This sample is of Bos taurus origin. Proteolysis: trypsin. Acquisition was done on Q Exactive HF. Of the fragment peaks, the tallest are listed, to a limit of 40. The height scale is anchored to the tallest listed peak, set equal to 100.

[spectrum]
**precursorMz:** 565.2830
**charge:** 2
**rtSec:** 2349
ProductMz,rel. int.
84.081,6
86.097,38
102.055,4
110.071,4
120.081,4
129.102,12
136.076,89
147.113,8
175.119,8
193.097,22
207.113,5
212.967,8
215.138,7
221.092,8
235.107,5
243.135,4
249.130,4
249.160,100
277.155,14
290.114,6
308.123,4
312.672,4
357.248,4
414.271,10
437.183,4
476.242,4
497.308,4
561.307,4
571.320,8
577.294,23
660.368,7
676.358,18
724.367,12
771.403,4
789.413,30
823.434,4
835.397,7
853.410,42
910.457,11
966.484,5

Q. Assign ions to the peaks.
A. 147.113 = y1 +K; 357.248 = y3 +PI; 414.271 = y4 +G; 561.307 = y5 +M(ox); 724.367 = y6 +Y; 853.410 = y7 +E; 966.484 = y8 +I; 277.155 = b2 +YI; 129.102 = y1-H2O; 497.308 = y5-CH4SO; 660.368 = y6-CH4SO; 789.413 = y7-CH4SO; 835.397 = y7-H2O; 249.160 = a2; 215.138 = internal IE-CO; 243.135 = internal IE; 84.081 = imm(K-NH3); 86.097 = imm(L/I); 102.055 = imm(E); 136.076 = imm(Y)

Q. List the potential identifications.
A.
1) YIEYM(ox)GPIK - 99%
Another precursor seems to contribute: GYSFVTTAER/2 at m/z 565.78, with 175.119 = y1; 221.092 = b2; 308.123 = b3; 476.242 = y4; 577.294 = y5; 676.358 = y6; 823.434 = y7; 910.457 = y8